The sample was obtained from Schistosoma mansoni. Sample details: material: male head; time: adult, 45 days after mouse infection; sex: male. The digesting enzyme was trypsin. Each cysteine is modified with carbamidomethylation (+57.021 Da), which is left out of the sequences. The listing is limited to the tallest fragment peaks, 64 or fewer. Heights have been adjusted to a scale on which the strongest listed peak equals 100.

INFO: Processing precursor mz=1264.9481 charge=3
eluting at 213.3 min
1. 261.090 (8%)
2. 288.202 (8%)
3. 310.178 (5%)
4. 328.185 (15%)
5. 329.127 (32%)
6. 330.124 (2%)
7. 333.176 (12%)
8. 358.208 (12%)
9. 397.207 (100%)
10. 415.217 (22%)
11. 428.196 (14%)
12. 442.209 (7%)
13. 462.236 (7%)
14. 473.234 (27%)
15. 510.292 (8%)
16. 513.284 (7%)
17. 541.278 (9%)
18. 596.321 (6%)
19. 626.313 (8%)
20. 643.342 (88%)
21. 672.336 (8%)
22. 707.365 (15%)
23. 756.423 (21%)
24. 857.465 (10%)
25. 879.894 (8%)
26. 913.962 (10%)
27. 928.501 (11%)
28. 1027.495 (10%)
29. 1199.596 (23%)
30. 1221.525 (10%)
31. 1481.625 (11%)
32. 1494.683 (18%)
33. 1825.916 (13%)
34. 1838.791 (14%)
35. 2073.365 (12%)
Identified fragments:
y(3) +NPK: 358.208
y(4) +D: 473.234
y(6) +GI: 643.342
y(7) +I: 756.423
y(8) +T: 857.465
y(9) +A: 928.501
y(13): 1494.683
y(16) +SQE: 1838.791
b(3) +DVL: 328.185
b(4) +S: 415.217
b(11): 1199.596
y(6)-NH3: 626.313
b(3)-H2O: 310.178
b(4)-H2O: 397.207
b(5)-H2O: 510.292
internal-PCA: 329.127
internal-PCAV: 428.196
internal-IPCA: 442.209
internal-PCAVL: 541.278
Peptide matches: {"DVLSIPCAVLMGANLATEVSQENYCEATIGIDNPK": "good, 90%"}
Modifications: only the fixed ones | Theoretical neutral mass: 3791.8056 Da | Precursor mass error: +4.4 ppm | Explained intensity: 75% | Neutral mass: 3791.822 Da